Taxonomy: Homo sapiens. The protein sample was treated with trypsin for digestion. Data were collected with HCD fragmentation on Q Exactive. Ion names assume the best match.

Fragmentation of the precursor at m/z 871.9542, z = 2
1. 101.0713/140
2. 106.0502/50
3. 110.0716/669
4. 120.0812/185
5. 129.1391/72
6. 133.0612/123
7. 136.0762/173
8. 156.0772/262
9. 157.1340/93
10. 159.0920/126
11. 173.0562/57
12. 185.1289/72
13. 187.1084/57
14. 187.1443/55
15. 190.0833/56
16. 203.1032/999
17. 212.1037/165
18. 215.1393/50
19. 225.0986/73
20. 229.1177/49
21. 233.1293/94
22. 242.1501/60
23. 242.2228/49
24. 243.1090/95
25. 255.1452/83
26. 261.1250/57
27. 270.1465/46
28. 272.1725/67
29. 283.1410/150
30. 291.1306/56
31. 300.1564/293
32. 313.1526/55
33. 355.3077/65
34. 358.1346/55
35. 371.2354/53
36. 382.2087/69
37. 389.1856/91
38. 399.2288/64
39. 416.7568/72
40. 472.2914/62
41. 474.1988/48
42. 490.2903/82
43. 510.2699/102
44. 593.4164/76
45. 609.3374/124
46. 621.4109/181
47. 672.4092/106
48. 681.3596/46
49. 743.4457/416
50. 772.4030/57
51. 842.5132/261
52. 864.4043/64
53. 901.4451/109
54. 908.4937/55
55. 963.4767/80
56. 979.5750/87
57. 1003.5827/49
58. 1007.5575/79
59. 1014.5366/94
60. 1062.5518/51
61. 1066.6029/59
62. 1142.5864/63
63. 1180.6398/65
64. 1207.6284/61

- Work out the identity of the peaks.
  101.0713	imm Q
106.0502	y1
136.0762	imm Y
157.1340	a2
185.1289	b2
203.1032	y2
283.1410	PGQ internal
300.1564	b3
313.1526	y3-H2O
382.2087	VPGQ internal
399.2288	b4
510.2699	PGQVQ internal
609.3374	PGQVQV internal
681.3596	b7
908.4937	b9
963.4767	y8
1007.5575	b10
1062.5518	y9

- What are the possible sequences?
  AIDVPGQVQVYELQPS
Estimated probability: 99%
Could also be: none found

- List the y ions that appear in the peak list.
  y1, y2, y8 and y9.

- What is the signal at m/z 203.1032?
  m/z 203.1032 = y2; the last 2 residues (PS), charge 1+.

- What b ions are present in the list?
  b2, b3, b4, b7, b9 and b10.

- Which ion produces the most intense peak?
  The signal at m/z 203.1032 corresponds to y2, namely the last 2 residues (PS), charge 1+.